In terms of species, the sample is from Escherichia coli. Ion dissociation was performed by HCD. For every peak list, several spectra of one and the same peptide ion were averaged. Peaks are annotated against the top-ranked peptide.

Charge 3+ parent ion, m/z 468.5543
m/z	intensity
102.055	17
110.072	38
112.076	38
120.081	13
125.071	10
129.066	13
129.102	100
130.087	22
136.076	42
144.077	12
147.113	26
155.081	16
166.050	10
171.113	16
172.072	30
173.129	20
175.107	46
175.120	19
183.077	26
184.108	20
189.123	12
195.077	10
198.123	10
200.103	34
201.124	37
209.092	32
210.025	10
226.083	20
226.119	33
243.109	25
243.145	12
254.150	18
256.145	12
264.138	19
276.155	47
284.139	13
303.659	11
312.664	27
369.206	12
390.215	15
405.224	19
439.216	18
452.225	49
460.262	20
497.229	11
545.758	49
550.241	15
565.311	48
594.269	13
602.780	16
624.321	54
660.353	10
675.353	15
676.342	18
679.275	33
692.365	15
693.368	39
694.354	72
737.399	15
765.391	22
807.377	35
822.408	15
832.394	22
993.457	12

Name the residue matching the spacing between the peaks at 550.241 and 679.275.
Gap 129.034: glutamate (E), residue mass 129.043.

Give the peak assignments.
ion	m/z
y1 +R	175.120
y3 +NT	390.215
y4 +C(+57.02)	550.241
y5 +E	679.275
y6 +K	807.377
y7 +W	993.457
y7++	497.229
y8++ +P	545.758
y9++ +N	602.780
b2 +AQ	200.103
y9-NH3++	594.269
b2-NH3	183.077
immonium E	102.055

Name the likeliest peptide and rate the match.
AQNPWKEC(+57.02)NTR
Posterior probability: 0.99

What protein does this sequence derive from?
Lipoate-protein ligase A (lplA, P32099), residues 49 to 59.

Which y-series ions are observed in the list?
y1, y3, y4, y5, y6, y7, y8 and y9.